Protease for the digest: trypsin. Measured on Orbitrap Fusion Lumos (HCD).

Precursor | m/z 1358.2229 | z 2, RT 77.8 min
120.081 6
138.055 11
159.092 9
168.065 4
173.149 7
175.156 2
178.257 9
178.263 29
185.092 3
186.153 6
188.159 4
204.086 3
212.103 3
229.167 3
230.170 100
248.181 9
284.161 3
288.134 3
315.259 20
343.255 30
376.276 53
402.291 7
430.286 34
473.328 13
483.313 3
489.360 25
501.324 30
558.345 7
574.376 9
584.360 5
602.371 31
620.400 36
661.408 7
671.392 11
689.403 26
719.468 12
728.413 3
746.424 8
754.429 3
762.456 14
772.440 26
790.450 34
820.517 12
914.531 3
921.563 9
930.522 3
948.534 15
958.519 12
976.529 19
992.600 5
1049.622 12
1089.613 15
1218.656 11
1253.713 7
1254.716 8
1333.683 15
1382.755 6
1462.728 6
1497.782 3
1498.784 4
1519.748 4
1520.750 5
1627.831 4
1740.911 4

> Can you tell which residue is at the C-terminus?
K, that is, lysine.

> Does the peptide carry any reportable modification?
Yes, specifically a TMT 6/10/11-plex tag on the N-terminus and a TMT 6/10/11-plex tag on K21.

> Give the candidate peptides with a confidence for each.
(tmt)-LSATSTWLEDEGFGATTVMLK(tmt)
Match confidence: confident

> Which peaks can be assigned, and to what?
- imm. F, 120.081
- imm. W, 159.092
- tag ion, 230.170
- internal-TW, 288.134
- a1+, 315.259
- b1+, 343.255
- y1+, 376.276
- a2+, 402.291
- b2+, 430.286
- a3+, 473.328
- b3-H2O+, 483.313
- y2+, 489.360
- b3+, 501.324
- a4+, 574.376
- b4-H2O+, 584.360
- b4+, 602.371
- y3+, 620.400
- a5+, 661.408
- b5-H2O+, 671.392
- b5+, 689.403
- y4+, 719.468
- a6+, 762.456
- b6-H2O+, 772.440
- b6+, 790.450
- y5+, 820.517
- y6+, 921.563
- a7+, 948.534
- b7-H2O+, 958.519
- b7+, 976.529
- y7+, 992.600
- y8+, 1049.622
- b8+, 1089.613
- b9+, 1218.656
- y10+, 1253.713
- y10+ isotope, 1254.716
- b10+, 1333.683
- y11+, 1382.755
- b11+, 1462.728
- y12+, 1497.782
- y12+ isotope, 1498.784
- b12+, 1519.748
- b12+ isotope, 1520.750

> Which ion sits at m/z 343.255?
m/z 343.255: b1+, the first residue (L), charge 1+.